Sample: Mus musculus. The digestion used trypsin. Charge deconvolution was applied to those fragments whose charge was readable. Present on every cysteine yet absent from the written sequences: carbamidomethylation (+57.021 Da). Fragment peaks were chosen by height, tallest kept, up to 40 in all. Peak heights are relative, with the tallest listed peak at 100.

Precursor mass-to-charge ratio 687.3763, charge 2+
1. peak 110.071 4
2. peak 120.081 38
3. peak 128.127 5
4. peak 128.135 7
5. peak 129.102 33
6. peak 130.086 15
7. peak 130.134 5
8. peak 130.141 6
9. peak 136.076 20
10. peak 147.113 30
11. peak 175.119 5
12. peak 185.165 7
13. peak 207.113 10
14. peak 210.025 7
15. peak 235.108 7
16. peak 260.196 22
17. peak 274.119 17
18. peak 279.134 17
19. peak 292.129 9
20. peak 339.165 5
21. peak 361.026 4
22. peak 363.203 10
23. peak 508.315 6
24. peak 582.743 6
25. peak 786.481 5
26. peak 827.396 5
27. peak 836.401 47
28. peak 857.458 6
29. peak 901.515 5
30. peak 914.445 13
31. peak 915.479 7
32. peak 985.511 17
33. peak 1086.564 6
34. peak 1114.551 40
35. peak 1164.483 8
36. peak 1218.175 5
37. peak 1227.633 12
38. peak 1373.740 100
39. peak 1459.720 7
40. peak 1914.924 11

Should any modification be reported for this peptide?
Yes, as follows: cyclisation to pyroglutamate on the N-terminus.

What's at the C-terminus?
Lysine (K)

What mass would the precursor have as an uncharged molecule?
Using (m/z − 1.00728) × 2, the mass is 1372.738 Da.

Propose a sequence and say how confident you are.
[Gln->pyro-Glu]-QVYVDRLQELK
P(correct): 99%

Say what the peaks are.
1373.740: precursor
1114.551: b9
129.102: y1-H2O
147.113: y1
260.196: y2
136.076: Imm-Y
985.511: b8
130.086: y1-NH3
1227.633: b10
857.458: b7
786.481: y6
901.515: y7

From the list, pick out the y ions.
y1, y2, y6 and y7.